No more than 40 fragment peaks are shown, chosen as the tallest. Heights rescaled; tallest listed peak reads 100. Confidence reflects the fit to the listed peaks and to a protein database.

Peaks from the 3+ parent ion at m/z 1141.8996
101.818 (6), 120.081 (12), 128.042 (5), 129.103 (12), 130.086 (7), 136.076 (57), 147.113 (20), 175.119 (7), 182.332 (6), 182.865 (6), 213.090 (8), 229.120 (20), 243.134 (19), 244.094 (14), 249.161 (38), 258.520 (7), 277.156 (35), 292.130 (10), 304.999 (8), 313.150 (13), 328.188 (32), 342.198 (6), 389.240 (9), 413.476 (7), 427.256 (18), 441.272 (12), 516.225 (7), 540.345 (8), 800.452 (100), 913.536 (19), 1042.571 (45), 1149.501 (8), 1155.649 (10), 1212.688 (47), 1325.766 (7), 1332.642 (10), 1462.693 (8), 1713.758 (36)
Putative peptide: YLLENMSVHIMMYQDETLGIELPNTVELK
Chance of being right: 0.90
Other possibilities: nothing close
Mods: none
Chemical formula: C152H243N35O48S3
Precursor error: -1.2 ppm
Bond coverage: 9 of 28
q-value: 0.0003
Protein: Elongation factor P (efp, P49778)
Protein positions: 104-132
Protein's organism: Bacillus subtilis
Precursor neutral mass: 3422.677 Da
Peak labels: y_1-H2O (129.103), y_1-NH3 (130.086), imm Y (136.076), y_1 (147.113), int VE (229.120), int LE (243.134), int EN (244.094), a_2 (249.161), b_2 (277.156), int YQ (292.130), int PNT (313.150), y_3 (389.240), y_7 (800.452), y_8 (913.536), y_9 (1042.571), y_11 (1212.688), y_12 (1325.766), b_12 (1462.693)

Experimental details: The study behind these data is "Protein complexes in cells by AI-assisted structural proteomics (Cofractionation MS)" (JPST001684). The material is from Bacillus subtilis subsp. subtilis str. 168. Sample details: strain: 168. Proteolysis was carried out with trypsin. Instrument of acquisition: Q Exactive.